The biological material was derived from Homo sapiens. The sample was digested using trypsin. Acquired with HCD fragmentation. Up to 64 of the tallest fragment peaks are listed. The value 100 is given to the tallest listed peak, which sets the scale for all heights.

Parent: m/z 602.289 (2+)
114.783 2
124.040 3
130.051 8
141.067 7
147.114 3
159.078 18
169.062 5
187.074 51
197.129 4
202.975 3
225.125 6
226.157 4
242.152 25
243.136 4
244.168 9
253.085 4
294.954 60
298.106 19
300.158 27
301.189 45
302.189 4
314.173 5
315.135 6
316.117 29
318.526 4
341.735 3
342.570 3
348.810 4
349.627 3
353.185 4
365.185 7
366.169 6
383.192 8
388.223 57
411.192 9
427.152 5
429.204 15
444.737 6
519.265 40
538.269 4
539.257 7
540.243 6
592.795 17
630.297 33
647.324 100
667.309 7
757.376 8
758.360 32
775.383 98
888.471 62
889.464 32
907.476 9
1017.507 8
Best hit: Q[Deamidated]GELQQMSGPK (prob. 0.99)
Mods: deamidation on Q1 | Molecular formula: C49H82N14O19S | Calculated monoisotopic mass: 1202.5601 Da | Matched intensity: 76% | Bonds covered: 9 of 10 | Species: Homo sapiens | Residues whose order the peaks leave open: Q1-G2
Annotated peaks:
647.324  y(6)
775.383  y(7)
888.471  y(8)
388.223  y(4)
187.074  b(2)
301.189  y(3)
519.265  y(5)
630.297  y(6)-NH3
758.360  y(7)-NH3
316.117  b(3)
300.158  internal GEL
242.152  internal LQ
298.106  b(3)-H2O
159.078  a(2)
429.204  b(4)
411.192  b(4)-H2O
244.168  y(2)
757.376  y(7)-H2O
1017.507  y(9)
667.309  b(6)-H2O
444.737  y(8)^2+
225.125  internal EL-H2O
169.062  b(2)-H2O
226.157  y(2)-H2O
243.136  internal EL
147.114  y(1)